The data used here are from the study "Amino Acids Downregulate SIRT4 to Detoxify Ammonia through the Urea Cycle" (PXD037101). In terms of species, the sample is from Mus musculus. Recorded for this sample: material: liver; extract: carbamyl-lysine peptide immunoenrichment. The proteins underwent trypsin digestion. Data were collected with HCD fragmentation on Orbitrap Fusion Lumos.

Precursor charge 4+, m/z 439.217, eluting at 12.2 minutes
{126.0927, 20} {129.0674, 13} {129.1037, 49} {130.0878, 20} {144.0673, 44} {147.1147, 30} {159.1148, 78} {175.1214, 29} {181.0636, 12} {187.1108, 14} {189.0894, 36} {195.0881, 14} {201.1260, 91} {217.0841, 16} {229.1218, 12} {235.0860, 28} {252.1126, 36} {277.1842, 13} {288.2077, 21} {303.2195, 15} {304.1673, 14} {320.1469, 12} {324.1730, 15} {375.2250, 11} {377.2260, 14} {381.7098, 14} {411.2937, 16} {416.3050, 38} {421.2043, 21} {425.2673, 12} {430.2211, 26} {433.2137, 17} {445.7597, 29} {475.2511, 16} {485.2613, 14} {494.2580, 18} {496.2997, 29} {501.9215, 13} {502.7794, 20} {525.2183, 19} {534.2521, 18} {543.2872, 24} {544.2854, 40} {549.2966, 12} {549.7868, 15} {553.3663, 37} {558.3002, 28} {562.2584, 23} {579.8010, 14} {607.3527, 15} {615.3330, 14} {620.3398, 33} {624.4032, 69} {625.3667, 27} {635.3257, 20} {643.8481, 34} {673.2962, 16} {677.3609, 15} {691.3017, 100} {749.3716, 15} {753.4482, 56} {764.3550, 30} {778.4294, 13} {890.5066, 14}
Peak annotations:
147.11,y1
303.22,y2
416.31,y3
553.37,y4
277.18,y4++
624.40,y5
753.45,y6
377.23,y6++
890.51,y7
445.76,y7++
502.78,y8++
615.33,y10++
643.85,y11++
475.25,y12+++
217.08,b2
525.22,b5
129.10,y1-H2O
130.09,y1-NH3
494.26,y8-NH3++
558.30,y9-NH3++
635.33,y11-NH3++
189.09,a2
Leading candidate: DTNHGPQNHEAHLRK
How sure: 0.99
Lower-ranked matches: nothing close
Modifications: none | Theoretical neutral mass: 1752.8404 Da | Share of listed intensity explained: 37% | Cleavages seen: 12 of 14 | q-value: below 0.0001 | Protein match: Cytosolic 10-formyltetrahydrofolate dehydrogenase (Aldh1l1, Q8R0Y6) | Residues: 743-757 | Species: Mus musculus | Neutral mass: 1752.839 Da | Order not fixed by the main ion series: D1-T2, P6-Q7